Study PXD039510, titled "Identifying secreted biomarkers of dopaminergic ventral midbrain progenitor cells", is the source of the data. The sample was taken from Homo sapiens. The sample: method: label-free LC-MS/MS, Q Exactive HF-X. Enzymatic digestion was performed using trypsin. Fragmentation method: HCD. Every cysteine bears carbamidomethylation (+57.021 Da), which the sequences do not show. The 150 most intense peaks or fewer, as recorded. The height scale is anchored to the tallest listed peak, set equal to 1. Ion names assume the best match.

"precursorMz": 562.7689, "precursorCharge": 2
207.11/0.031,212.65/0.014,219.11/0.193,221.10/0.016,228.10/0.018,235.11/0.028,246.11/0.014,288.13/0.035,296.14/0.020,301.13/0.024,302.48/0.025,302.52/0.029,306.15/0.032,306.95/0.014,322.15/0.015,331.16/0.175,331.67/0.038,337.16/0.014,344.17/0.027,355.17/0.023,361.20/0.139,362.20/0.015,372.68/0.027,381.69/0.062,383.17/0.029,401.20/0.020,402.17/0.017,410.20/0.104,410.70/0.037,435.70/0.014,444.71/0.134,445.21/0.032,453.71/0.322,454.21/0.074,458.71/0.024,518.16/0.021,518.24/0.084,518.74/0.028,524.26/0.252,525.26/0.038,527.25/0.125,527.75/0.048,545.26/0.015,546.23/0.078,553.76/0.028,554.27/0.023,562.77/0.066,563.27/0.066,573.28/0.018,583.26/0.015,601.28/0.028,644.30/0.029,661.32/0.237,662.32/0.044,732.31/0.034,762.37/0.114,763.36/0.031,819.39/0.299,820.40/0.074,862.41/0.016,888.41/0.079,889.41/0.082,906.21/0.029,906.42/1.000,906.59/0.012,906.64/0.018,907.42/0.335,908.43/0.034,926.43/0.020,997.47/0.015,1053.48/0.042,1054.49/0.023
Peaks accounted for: 361.20 = y(2), 524.26 = y(3), 661.32 = y(4), 331.16 = y(4)++, 762.37 = y(5), 381.69 = y(5)++, 819.39 = y(6), 410.20 = y(6)++, 906.42 = y(7), 453.71 = y(7)++, 1053.48 = y(8), 527.25 = y(8)++, 219.11 = b(2), 306.15 = b(3), 601.28 = b(6), 344.17 = y(2)-NH3, 644.30 = y(4)-NH3, 372.68 = y(5)-H2O++, 401.20 = y(6)-H2O++, 888.41 = y(7)-H2O, 444.71 = y(7)-H2O++, 288.13 = b(3)-H2O, 583.26 = b(6)-H2O, 573.28 = a(6), 553.76 = precursor-H2O++, 562.77 = precursor++, 207.11 = internal FS-CO, 228.10 = internal SGT-H2O, 235.11 = internal FS, 246.11 = internal SGT, 296.14 = internal GTH, 301.13 = internal HY, 383.17 = internal SGTH, 331.67 = y(4)++ isotope, 362.20 = y(2) isotope, 410.70 = y(6)++ isotope, 445.21 = y(7)-H2O++ isotope, 454.21 = y(7)++ isotope, 525.26 = y(3) isotope, 527.75 = y(8)++ isotope, 554.27 = precursor-H2O++ isotope, 563.27 = precursor++ isotope, 662.32 = y(4) isotope, 763.36 = y(5) isotope, 820.40 = y(6) isotope, 907.42 = y(7) isotope, 908.43 = y(7) 2nd isotope, 1054.49 = y(8) isotope
Leading candidate: AFSGTHYWR
Reliability: 0.99
PTMs: none | Chemical formula: C53H69N15O13 | Monoisotopic mass: 1123.5199 Da | Mass error: +2.9 ppm | Explained intensity: 88% | Bond coverage: 7 of 8 | Protein match: Hemopexin (HPX, P02790) | Species: Homo sapiens | Order not fixed by the main ion series: W8-R9